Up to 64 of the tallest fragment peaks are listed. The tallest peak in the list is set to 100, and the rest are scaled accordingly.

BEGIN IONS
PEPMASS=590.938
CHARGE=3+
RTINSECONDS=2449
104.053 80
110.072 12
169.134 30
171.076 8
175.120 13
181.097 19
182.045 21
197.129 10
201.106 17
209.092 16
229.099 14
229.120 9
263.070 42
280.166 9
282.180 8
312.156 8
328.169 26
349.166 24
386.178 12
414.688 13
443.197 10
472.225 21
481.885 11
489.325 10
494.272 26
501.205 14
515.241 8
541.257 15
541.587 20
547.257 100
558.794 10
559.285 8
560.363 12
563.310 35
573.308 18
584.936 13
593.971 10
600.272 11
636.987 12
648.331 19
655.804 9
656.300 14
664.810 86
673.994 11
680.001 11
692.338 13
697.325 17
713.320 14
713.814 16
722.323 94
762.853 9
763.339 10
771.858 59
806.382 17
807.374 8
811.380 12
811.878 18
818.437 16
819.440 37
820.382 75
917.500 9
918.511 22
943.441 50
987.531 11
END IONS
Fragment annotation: 175.120: y1+ +R | 692.338: y6+ | 806.382: y7+ +N | 943.441: y8+ +H | 472.225: y8++ | 664.810: y11++ +NRN(+0.98) | 722.323: y12++ +D | 481.885: y12+++ | 771.858: y13++ +V | 820.382: y14++ +P | 547.257: y14+++ | 229.099: b2+ +MP | 328.169: b3+ +V | 443.197: b4+ +D | 414.688: b7++ +NRN(+0.98) | 655.804: y11-H2O++ | 656.300: y11-NH3++ | 713.320: y12-H2O++ | 713.814: y12-NH3++ | 762.853: y13-H2O++ | 763.339: y13-NH3++ | 811.380: y14-H2O++ | 811.878: y14-NH3++ | 201.106: a2+ | 584.936: parent-H2O+++ | 169.134: int PV-CO | 197.129: int PV | 312.156: int PVD | 386.178: int DNR | 501.205: int DNRN(+0.98) | 697.325: int PVDNRN(+0.98) | 104.053: Imm-M | 110.072: Imm-H
Peptide call: MPVDNRN(+0.98)HNEGMVTR 0.75; else MPVDN(+0.98)RNHNEGMVTR 0.20
The peaks do not settle the modification site.
From protein: Secretogranin-1 (CHGB, P05060)
Residues: 21-35
Measured neutral mass: 1769.792 Da

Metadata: The sample analysed here came from Homo sapiens. Acquired with HCD fragmentation.